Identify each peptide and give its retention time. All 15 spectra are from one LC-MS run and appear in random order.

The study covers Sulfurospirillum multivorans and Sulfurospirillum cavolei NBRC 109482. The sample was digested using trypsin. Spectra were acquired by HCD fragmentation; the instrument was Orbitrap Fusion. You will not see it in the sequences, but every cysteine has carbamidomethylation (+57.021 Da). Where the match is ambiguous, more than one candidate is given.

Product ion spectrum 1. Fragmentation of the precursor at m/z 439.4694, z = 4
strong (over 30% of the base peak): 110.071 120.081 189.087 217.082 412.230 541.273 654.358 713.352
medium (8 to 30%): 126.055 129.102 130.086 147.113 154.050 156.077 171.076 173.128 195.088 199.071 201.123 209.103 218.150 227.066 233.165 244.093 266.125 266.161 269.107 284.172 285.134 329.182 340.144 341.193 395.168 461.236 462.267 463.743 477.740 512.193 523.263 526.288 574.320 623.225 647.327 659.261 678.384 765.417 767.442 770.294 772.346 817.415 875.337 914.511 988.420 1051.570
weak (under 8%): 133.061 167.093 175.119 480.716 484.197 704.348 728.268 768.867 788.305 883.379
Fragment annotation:
mz,ion
147.113,y1 +K
284.172,y2 +H
341.193,y3 +G
412.230,y4 +A
541.273,y5 +E
654.358,y6 +L
767.442,y7 +I
914.511,y8 +F
1051.570,y9 +H
526.288,y9++
713.352,y12++ +DQM
201.123,b2 +IS
988.420,b8
129.102,y1-H2O
130.086,y1-NH3
266.161,y2-H2O
523.263,y5-H2O
647.327,y11-NH3++
704.348,y12-H2O++
768.867,y13-H2O++
173.128,a2
167.093,int. GH-CO
189.087,int. SE-CO
195.088,int. GH
199.071,int. SE-H2O
217.082,int. SE
244.093,int. DQ
266.125,int. AGH
269.107,int. MH
285.134,int. HF
395.168,int. EAGH
512.193,int. DQMH
110.071,immonium H
120.081,immonium F
Top candidate: ISEDQMHFILEAGHK - almost certain, 99%
Elution time: 47.4 minutes

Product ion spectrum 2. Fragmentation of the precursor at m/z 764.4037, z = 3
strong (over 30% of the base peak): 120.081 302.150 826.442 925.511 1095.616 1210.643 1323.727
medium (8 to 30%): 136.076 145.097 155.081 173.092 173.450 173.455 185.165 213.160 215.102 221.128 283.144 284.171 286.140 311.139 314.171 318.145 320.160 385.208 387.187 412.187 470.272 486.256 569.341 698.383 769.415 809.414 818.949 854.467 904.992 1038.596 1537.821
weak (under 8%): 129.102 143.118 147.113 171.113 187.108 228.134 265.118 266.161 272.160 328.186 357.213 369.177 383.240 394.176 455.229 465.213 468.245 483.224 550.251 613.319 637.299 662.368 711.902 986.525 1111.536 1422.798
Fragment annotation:
mz,ion
147.113,y1 +K
284.171,y2 +H
383.240,y3 +V
470.272,y4 +S
569.341,y5 +V
698.383,y6 +E
826.442,y7 +Q
925.511,y8 +V
1038.596,y9 +I
1095.616,y10 +G
1210.643,y11 +D
1323.727,y12 +I
662.368,y12++
1422.798,y13 +V
711.902,y13++
1537.821,y14 +D
769.415,y14++
818.949,y15++ +V
854.467,y16++ +A
904.992,y17++ +T
986.525,y18++ +Y
173.092,b2 +AT
320.160,b3 +F
483.224,b4 +Y
129.102,y1-H2O
266.161,y2-H2O
809.414,y7-NH3
155.081,b2-H2O
302.150,b3-H2O
465.213,b4-H2O
637.299,b6-H2O
145.097,a2
455.229,a4
143.118,int. AV-CO
171.113,int. AV
185.165,int. VI-CO
187.108,int. VS
213.160,int. VI
215.102,int. VD
228.134,int. VQ
265.118,int. YT
272.160,int. TAV
283.144,int. FY-CO
286.140,int. AVD
311.139,int. FY
314.171,int. VDV
328.186,int. DVI
385.208,int. AVDV
387.187,int. TAVD
394.176,int. TFY-H2O
412.187,int. TFY
120.081,immonium F
136.076,immonium Y
Top candidate: ATFYTAVDVIDGIVQEVSVHK - almost certain, 99%
Elution time: 92.5 minutes

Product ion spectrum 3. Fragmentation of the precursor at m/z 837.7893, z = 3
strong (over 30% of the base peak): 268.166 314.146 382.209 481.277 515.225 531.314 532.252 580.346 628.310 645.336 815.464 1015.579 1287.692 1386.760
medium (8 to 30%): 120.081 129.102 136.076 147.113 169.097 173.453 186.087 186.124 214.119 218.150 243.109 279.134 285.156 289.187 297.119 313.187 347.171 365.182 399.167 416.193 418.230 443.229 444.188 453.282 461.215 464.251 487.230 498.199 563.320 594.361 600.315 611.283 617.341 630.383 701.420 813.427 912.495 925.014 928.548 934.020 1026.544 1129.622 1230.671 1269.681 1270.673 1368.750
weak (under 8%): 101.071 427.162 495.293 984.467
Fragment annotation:
mz,ion
147.113,y1 +K
218.150,y2 +A
289.187,y3 +A
418.230,y4 +E
531.314,y5 +L
630.383,y6 +V
701.420,y7 +A
815.464,y8 +N
928.548,y9 +I
1015.579,y10 +S
1129.622,y11 +N
1230.671,y12 +T
1287.692,y13 +G
1386.760,y14 +V
934.020,y19++
186.087,b2 +AN
314.146,b3 +Q
461.215,b4 +F
532.252,b5 +A
645.336,b6 +I
813.427,b8 +PA
912.495,b9 +V
1026.544,b10 +N
129.102,y1-H2O
1269.681,y13-H2O
1270.673,y13-NH3
1368.750,y14-H2O
925.014,y19-H2O++
297.119,b3-NH3
444.188,b4-NH3
515.225,b5-NH3
628.310,b6-NH3
617.341,a6
169.097,int. PA
186.124,int. VN-CO
214.119,int. VN
243.109,int. NQ
268.166,int. PAV
285.156,int. AVN
313.187,int. VNV
347.171,int. QFA
382.209,int. PAVN
481.277,int. PAVNV
580.346,int. PAVNVV
101.071,immonium Q
120.081,immonium F
Top candidate: ANQFAIPAVNVVGTNSINAVLEAAK - almost certain, 99%
Elution time: 83.8 minutes

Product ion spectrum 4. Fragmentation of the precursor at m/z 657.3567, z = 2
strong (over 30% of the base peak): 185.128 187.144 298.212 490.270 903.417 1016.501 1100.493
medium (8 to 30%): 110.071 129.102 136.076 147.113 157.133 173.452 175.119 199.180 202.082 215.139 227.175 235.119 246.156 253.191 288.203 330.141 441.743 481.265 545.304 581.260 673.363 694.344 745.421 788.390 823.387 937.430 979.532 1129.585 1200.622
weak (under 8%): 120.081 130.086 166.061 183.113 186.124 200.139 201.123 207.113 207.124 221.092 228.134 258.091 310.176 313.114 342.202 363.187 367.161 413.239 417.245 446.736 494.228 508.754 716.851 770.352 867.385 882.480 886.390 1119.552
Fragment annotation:
mz,ion
175.119,y1 +R
288.203,y2 +I
417.245,y3 +E
545.304,y4 +Q
673.363,y5 +Q
788.390,y6 +D
903.417,y7 +D
1016.501,y8 +I
508.754,y8++
1129.585,y9 +I
1200.622,y10 +A
185.128,b2 +IA
298.212,b3 +I
886.390,y7-NH3
157.133,a2
199.180,int. II-CO
227.175,int. II
342.202,int. IID
413.239,int. AIID
Top candidate: IAIIDDQQEIR - almost certain, 99%
Likely also present: TLYNELSMSEK, 2+, precursor 657.82. Ions: y1 147.113, b2 215.139, y3 363.187, y4 494.228, y5 581.260, y6 694.344, y7 823.387, y8 937.430, y9 1100.493
Elution time: 44.8 minutes

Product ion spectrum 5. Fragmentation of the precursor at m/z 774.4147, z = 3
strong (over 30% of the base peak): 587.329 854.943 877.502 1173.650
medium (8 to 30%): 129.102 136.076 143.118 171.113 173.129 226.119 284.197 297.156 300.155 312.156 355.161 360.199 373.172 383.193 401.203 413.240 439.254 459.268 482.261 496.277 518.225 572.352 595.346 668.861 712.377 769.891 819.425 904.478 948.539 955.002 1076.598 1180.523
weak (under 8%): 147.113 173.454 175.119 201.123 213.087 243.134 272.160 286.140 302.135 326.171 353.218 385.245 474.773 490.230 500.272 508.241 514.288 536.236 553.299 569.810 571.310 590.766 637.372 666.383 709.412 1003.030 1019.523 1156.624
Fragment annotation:
mz,ion
175.119,y1 +R
360.199,y3 +AN
459.268,y4 +V
572.352,y5 +L
709.412,y6 +H
877.502,y8 +PA
439.254,y8++
948.539,y9 +A
474.773,y9++
1076.598,y10 +Q
1173.650,y11 +P
587.329,y11++
668.861,y12++ +Y
712.377,y13++ +S
769.891,y14++ +D
819.425,y15++ +V
854.943,y16++ +A
904.478,y17++ +V
955.002,y18++ +T
1019.523,y19++ +E
171.113,b2 +LG
284.197,b3 +I
413.240,b4 +E
514.288,b5 +T
1156.624,y11-NH3
496.277,b5-H2O
595.346,b6-H2O
666.383,b7-H2O
143.118,a2
385.245,a4
173.129,int. TV-CO
201.123,int. TV
226.119,int. PQ
243.134,int. IE
272.160,int. TVA
286.140,int. AVD
297.156,int. PQA
300.155,int. GIE
302.135,int. VDS
373.172,int. AVDS
401.203,int. GIET
136.076,immonium Y
Top candidate: LGIETVAVDSYPQAPAHLVANR - almost certain, 99%
Elution time: 57.8 minutes

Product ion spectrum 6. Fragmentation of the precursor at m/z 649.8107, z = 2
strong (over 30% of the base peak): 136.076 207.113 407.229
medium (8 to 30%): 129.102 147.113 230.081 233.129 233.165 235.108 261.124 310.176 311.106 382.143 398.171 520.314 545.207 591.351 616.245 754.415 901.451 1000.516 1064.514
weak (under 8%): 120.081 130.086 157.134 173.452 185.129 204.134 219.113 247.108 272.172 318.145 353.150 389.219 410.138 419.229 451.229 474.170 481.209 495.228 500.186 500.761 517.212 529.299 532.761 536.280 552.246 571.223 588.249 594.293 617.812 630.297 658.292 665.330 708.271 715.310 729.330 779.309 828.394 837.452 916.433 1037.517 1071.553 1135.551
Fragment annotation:
mz,ion
147.113,y1 +K
310.176,y2 +Y
407.229,y3 +P
520.314,y4 +I
591.351,y5 +A
754.415,y6 +Y
901.451,y7 +M[Oxidation]
451.229,y7++
1064.514,y8 +Y
532.761,y8++
1135.551,y9 +A
235.108,b2 +YA
398.171,b3 +Y
545.207,b4 +M[Oxidation]
708.271,b5 +Y
779.309,b6 +A
129.102,y1-H2O
130.086,y1-NH3
389.219,y3-H2O
837.452,y7-CH4SO
419.229,y7-CH4SO++
1000.516,y8-CH4SO
500.761,y8-CH4SO++
1071.553,y9-CH4SO
481.209,b4-CH4SO
715.310,b6-CH4SO
828.394,b7-CH4SO
207.113,a2
517.212,a4
617.812,parent-CH4SO++
157.134,int. AI-CO
185.129,int. AI
233.129,int. PY-CO
261.124,int. PY
311.106,int. YM[Oxidation]
382.143,int. AYM[Oxidation]
474.170,int. YM[Oxidation]Y
495.228,int. M[Oxidation]YAI
136.076,immonium Y
Top candidate: YAYM[Oxidation]YAIPYK - almost certain, 99%
Elution time: 48.5 minutes

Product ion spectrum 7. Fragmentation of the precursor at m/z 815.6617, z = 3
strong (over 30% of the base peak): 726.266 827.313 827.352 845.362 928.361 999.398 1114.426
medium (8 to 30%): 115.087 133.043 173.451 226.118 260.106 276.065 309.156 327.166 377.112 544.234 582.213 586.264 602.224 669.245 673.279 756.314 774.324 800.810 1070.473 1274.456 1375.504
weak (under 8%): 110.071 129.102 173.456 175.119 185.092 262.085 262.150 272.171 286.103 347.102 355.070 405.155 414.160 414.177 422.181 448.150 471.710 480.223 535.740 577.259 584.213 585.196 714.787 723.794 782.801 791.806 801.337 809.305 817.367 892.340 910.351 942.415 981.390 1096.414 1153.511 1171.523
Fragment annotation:
mz,ion
175.119,y1 +R
262.150,y2 +S
422.181,y3 +C
582.213,y4 +C
669.245,y5 +S
726.266,y6 +G
827.313,y7 +T
414.160,y7++
928.361,y8 +T
999.398,y9 +A
1114.426,y10 +D
1274.456,y11 +C
1375.504,y12 +T
800.810,y14++ +PQ
260.106,b2 +MQ
544.234,b4 +FH
673.279,b5 +E
774.324,b6 +T
845.362,b7 +A
942.415,b8 +P
471.710,b8++
1070.473,b9 +Q
535.740,b9++
1171.523,b10 +T
586.264,b10++
723.794,b12++ +CD
405.155,y3-NH3
809.305,y7-H2O
910.351,y8-H2O
981.390,y9-H2O
1096.414,y10-H2O
791.806,y14-H2O++
756.314,b6-H2O
827.352,b7-H2O
414.177,b7-H2O++
1153.511,b10-H2O
577.259,b10-H2O++
714.787,b12-H2O++
817.367,a7
226.118,int. PQ
262.085,int. TC
276.065,int. CD
309.156,int. PQT-H2O
327.166,int. PQT
347.102,int. CDA
377.112,int. TCD
448.150,int. TCDA
602.224,int. PQTCD
110.071,immonium H
133.043,immonium C(cam)
Top candidate: MQFHETAPQTCDATTGSCCSR - almost certain, 99%
Elution time: 30.2 minutes

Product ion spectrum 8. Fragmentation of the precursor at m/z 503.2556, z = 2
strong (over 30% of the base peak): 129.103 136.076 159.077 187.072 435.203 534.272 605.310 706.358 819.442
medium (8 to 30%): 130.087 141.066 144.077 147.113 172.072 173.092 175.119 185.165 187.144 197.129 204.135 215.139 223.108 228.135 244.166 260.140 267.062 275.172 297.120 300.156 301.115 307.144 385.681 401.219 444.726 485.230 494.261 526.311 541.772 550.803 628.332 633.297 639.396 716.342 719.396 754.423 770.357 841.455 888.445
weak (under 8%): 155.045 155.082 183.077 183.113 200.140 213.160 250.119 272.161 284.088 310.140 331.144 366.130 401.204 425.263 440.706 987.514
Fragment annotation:
mz,ion
147.113,y1 +K
204.135,y2 +G
275.172,y3 +A
435.203,y4 +C
534.272,y5 +V
605.310,y6 +A
706.358,y7 +T
819.442,y8 +L
187.072,b2 +GE
300.156,b3 +L
401.204,b4 +T
129.103,y1-H2O
130.087,y1-NH3
401.219,y8-H2O++
159.077,a2
272.161,a3
155.082,int. TA-H2O
173.092,int. TA
187.144,int. LT-CO
197.129,int. LT-H2O
215.139,int. LT
331.144,int. AVC
Top candidate: GELTAVCAGK - almost certain, 99%
Elution time: 24.5 minutes

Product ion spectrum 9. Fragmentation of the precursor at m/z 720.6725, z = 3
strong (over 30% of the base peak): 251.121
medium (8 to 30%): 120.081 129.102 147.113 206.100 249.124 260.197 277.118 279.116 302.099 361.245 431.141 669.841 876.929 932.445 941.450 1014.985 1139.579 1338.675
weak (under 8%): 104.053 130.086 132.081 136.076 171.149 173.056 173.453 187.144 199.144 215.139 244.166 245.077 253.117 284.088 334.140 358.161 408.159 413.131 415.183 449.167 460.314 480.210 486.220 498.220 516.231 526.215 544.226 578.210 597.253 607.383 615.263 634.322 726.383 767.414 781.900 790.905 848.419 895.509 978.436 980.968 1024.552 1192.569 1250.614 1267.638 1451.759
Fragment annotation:
mz,ion
147.113,y1 +K
260.197,y2 +I
361.245,y3 +T
460.314,y4 +V
607.383,y5 +F
767.414,y6 +C
895.509,y7 +K
1024.552,y8 +E
1139.579,y9 +D
1267.638,y10 +Q
634.322,y10++
1338.675,y11 +A
669.841,y11++
1451.759,y12 +I
726.383,y12++
790.905,y13++ +E
848.419,y14++ +D
876.929,y15++ +G
941.450,y16++ +E
1014.985,y17++ +F
279.116,b2 +MF
408.159,b3 +E
129.102,y1-H2O
130.086,y1-NH3
1250.614,y10-NH3
781.900,y13-H2O++
932.445,y16-H2O++
251.121,a2
173.056,int. GD
187.144,int. TI-CO
215.139,int. TI
245.077,int. DE
249.124,int. FE-CO
277.118,int. FE
284.088,int. EGD-H2O
302.099,int. EGD
334.140,int. FEG
358.161,int. DEI
415.183,int. GDEI
431.141,int. EGDE
449.167,int. FEGD
104.053,immonium M
120.081,immonium F
Top candidate: MFEGDEIAQDEKCFVTIK - almost certain, 99%
Elution time: 59.8 minutes

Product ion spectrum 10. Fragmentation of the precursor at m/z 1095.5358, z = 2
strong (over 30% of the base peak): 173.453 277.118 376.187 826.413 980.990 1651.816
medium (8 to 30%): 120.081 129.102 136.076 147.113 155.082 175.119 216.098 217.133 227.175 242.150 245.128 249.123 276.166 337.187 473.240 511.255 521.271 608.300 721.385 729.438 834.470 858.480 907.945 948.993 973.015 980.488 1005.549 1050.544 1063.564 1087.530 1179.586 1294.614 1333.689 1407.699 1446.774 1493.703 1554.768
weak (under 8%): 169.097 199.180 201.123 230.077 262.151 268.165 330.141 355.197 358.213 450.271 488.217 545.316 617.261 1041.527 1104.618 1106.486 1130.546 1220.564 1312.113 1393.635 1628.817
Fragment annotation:
mz,ion
175.119,y1 +R
521.271,y5
608.300,y6 +S
721.385,y7 +I
834.470,y8 +I
1050.544,y10 +TD
1179.586,y11 +E
1294.614,y12 +D
1407.699,y13 +L
1554.768,y14 +F
1651.816,y15 +P
826.413,y15++
907.945,y16++ +Y
277.118,b2 +FE
376.187,b3 +V
249.123,a2
199.180,int. II-CO
201.123,int. IS
217.133,int. PF-CO
227.175,int. II
245.128,int. PF
358.213,int. PFL
473.240,int. PFLD
120.081,immonium F
136.076,immonium Y
Top candidate: FEVYPFLDETDIISSSTAR - almost certain, 99%
Elution time: 82.7 minutes

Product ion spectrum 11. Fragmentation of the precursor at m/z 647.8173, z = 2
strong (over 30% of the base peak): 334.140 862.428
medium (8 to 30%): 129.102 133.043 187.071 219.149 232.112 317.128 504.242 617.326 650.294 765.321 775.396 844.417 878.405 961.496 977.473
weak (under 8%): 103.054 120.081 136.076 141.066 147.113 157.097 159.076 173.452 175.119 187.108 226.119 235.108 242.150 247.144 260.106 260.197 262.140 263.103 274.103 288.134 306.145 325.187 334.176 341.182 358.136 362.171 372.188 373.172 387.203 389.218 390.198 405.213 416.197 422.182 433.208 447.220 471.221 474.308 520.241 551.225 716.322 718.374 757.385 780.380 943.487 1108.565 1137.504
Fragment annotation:
mz,ion
147.113,y1 +K
262.140,y2 +D
390.198,y3 +Q
447.220,y4 +G
504.242,y5 +G
617.326,y6 +L
718.374,y7 +T
775.396,y8 +G
862.428,y9 +S
961.496,y10 +V
1108.565,y11 +F
187.071,b2 +AD
334.140,b3 +F
433.208,b4 +V
520.241,b5 +S
129.102,y1-H2O
372.188,y3-H2O
373.172,y3-NH3
757.385,y8-H2O
844.417,y9-H2O
943.487,y10-H2O
159.076,a2
306.145,a3
405.213,a4
187.108,int. VS
219.149,int. FV-CO
235.108,int. DF-CO
247.144,int. FV
263.103,int. DF
334.176,int. FVS
358.136,int. GGQD
362.171,int. DFV
120.081,immonium F
Top candidate: ADFVSGTLGGQDK - almost certain, 99%
Elution time: 40.0 minutes

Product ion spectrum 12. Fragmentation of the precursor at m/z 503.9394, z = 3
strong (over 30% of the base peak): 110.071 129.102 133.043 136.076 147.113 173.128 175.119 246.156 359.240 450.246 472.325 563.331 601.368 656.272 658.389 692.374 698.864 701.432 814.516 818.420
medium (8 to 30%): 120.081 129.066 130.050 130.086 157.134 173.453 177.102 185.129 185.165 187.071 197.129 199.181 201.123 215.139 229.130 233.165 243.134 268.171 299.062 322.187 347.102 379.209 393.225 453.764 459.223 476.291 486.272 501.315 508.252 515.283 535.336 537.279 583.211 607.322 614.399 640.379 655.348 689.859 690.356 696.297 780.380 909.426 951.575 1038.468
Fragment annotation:
mz,ion
175.119,y1 +R
501.315,y4 +NVI
614.399,y5 +I
701.432,y6 +S
814.516,y7 +L
951.575,y8 +H
476.291,y8++
655.348,y11++ +NED
698.864,y12++ +S
201.123,b2 +IS
696.297,b6
689.859,y12-H2O++
690.356,y12-NH3++
173.128,a2
110.071,immonium H
Top candidate: ISNEDHLSINVIR - almost certain, 99%
Elution time: 42.1 minutes

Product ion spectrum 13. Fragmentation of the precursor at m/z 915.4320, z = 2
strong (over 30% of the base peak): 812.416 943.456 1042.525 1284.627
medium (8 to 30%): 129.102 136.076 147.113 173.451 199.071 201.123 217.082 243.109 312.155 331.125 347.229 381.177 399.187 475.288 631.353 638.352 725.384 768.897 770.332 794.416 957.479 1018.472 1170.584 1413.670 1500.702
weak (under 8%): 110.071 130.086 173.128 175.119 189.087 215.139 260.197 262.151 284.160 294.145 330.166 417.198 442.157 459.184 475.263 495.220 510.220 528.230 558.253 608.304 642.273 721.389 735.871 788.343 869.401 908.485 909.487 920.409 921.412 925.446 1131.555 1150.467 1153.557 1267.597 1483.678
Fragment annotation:
mz,ion
147.113,y1 +K
260.197,y2 +L
347.229,y3 +S
475.288,y4 +Q
638.352,y5 +Y
725.384,y6 +S
812.416,y7 +S
943.456,y8 +M
1042.525,y9 +V
1170.584,y10 +Q
1284.627,y11 +N
1413.670,y12 +E
1500.702,y13 +S
217.082,b2 +ES
330.166,b3 +I
417.198,b4 +S
788.343,b7 +ENQ
129.102,y1-H2O
130.086,y1-NH3
925.446,y8-H2O
1153.557,y10-NH3
1267.597,y11-NH3
1483.678,y13-NH3
199.071,b2-H2O
312.155,b3-H2O
399.187,b4-H2O
528.230,b5-H2O
642.273,b6-H2O
770.332,b7-H2O
869.401,b8-H2O
189.087,a2
173.128,int. SI-CO
201.123,int. SI
243.109,int. NQ
331.125,int. SEN
459.184,int. SENQ
136.076,immonium Y
Top candidate: ESISENQVMSSYQSLK - almost certain, 99%
Elution time: 51.4 minutes

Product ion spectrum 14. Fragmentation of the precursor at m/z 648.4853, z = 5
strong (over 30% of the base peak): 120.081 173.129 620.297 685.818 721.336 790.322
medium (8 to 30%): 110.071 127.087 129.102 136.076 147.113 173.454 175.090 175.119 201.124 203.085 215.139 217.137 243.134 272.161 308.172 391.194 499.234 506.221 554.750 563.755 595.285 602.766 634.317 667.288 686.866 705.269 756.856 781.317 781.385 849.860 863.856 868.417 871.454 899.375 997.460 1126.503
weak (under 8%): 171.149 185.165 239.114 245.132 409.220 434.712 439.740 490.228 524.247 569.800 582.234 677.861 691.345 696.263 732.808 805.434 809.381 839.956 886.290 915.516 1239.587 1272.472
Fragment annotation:
mz,ion
175.119,y1 +R
391.194,y3 +SE
506.221,y4 +D
634.317,y5 +K
781.385,y6 +F
868.417,y7 +S
434.712,y7++
997.460,y8 +E
499.234,y8++
1126.503,y9 +E
563.755,y9++
1239.587,y10 +L
620.297,y10++
685.818,y11++ +M
721.336,y12++ +A
756.856,y13++ +A
308.172,b3 +AVH
409.220,b4 +T
524.247,b5 +D
595.285,b6 +A
809.381,b8 +VD
602.766,b11++ +EHE
667.288,b12++ +E
732.808,b13++ +M
790.322,b14++ +D
863.856,b15++ +F
899.375,b16++ +A
490.228,y8-H2O++
554.750,y9-H2O++
781.317,b14-H2O++
175.090,int. AM-CO
203.085,int. AM
215.139,int. LE-CO
217.137,int. ML-CO
239.114,int. HT
243.134,int. LE
245.132,int. ML
110.071,immonium H
120.081,immonium F
Top candidate: AVHTDAVDEHEEMDFAAMLEESFKDSER - almost certain, 99%
Elution time: 72.4 minutes

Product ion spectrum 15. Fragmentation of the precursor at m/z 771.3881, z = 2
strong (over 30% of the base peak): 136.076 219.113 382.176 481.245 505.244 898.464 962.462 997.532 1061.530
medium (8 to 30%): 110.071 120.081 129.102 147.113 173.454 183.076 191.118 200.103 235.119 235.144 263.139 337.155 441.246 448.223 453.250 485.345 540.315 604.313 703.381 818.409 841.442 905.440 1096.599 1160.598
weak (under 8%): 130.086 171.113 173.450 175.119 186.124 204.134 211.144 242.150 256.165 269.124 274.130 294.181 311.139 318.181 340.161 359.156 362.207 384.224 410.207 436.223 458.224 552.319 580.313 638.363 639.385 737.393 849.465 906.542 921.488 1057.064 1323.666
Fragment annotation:
mz,ion
147.113,y1 +K
204.134,y2 +G
448.223,y4 +PM[Oxidation]
505.244,y5 +G
604.313,y6 +V
703.381,y7 +V
818.409,y8 +D
905.440,y9 +S
962.462,y10 +G
1061.530,y11 +V
1160.598,y12 +V
1323.666,y13 +Y
219.113,b2 +AF
382.176,b3 +Y
481.245,b4 +V
580.313,b5 +V
129.102,y1-H2O
130.086,y1-NH3
186.124,y2-H2O
384.224,y4-CH4SO
441.246,y5-CH4SO
540.315,y6-CH4SO
639.385,y7-CH4SO
841.442,y9-CH4SO
898.464,y10-CH4SO
997.532,y11-CH4SO
1096.599,y12-CH4SO
191.118,a2
453.250,a4
552.319,a5
235.144,int. YV-CO
256.165,int. VVG
263.139,int. YV
311.139,int. FY
359.156,int. VGSD
362.207,int. YVV
410.207,int. FYV
120.081,immonium F
136.076,immonium Y
Top candidate: AFYVVGSDVVGPM[Oxidation]GK - almost certain, 99%
Elution time: 53.0 minutes